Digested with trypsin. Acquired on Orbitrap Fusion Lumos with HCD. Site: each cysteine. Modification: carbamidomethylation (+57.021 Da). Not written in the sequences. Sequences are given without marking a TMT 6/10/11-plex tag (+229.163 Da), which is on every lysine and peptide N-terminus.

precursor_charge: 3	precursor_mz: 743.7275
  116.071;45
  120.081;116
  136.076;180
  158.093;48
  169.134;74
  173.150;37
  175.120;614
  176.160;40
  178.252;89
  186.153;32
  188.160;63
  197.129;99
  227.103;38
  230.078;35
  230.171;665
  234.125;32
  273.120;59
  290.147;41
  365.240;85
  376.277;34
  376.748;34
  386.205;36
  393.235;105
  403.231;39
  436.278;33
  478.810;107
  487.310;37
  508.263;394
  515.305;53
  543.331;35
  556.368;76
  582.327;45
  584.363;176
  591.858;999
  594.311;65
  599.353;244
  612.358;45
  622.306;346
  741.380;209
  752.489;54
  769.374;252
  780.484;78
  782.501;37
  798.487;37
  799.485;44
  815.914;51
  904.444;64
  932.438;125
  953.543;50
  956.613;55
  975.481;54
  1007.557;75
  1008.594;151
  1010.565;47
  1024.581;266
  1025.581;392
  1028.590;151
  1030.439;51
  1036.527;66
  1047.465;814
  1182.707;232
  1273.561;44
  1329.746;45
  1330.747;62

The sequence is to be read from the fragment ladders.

Precursor (3+) at m/z 743.7275: neutral mass 2228.161 Da.

y ladder (C-terminus first), start = water + proton (19.018):
y1 175.120: +156.102 = R
y2 290.147: +115.027 = D
y3 403.231: +113.084 = L/I
y5 599.353: +196.122 = a gap that fits P + V (order open)
y6 956.613: +357.260 = K(+229.16)
y8 1182.707: +226.094 = a gap that fits E + P (order open)
How far from the last y ion to MH+? 1046.46 = an unassigned stretch

The b series goes from the N-terminus, and its starting value is a proton (1.007):
b1 393.235: +392.228 = Y with the terminal +229.16
b2 508.263: +115.028 = D
b3 622.306: +114.043 = N
b4 769.374: +147.068 = F
b5 932.438: +163.064 = Y
b6 1047.465: +115.027 = D
b8 1273.561: +226.096 = a gap that fits E + P (order open)

Combined: YDNFYD(226.096 Da)K(196.122 Da)LDR. These steps give only the mass of each gap. L = Leu or Ile.

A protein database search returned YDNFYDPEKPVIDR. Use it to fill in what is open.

PE accounts for the 226.096 gap (calc. 226.095).
PV accounts for the 196.122 gap (calc. 196.121).
The whole peptide comes to 2228.152 Da, against 2228.161 measured.

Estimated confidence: 99%
Identified fragments: y(1)+ (175.120), y(2)+ (290.147), y(3)+ (403.231), y(5)+ (599.353), y(6)+ (956.613), y(6)++ (478.810), y(7)++ (543.331), y(8)+ (1182.707), y(8)++ (591.858), b(1)+ (393.235), b(2)+ (508.263), b(3)+ (622.306), b(4)+ (769.374), b(5)+ (932.438), b(6)+ (1047.465), b(8)+ (1273.561), b(9)++ (815.914), y(1)-NH3+ (158.093), y(2)-NH3+ (273.120), y(3)-NH3+ (386.205), y(5)-NH3+ (582.327), b(6)-NH3+ (1030.439), a(1)+ (365.240), a(3)+ (594.311), a(4)+ (741.380), a(5)+ (904.444), internal PV-CO (169.134), internal PV (197.129), internal PE (227.103), internal DN (230.078), internal EK (487.310), internal PEK (584.363), internal PEKPV (780.484), Imm-F (120.081), Imm-Y (136.076), intact tag (230.171)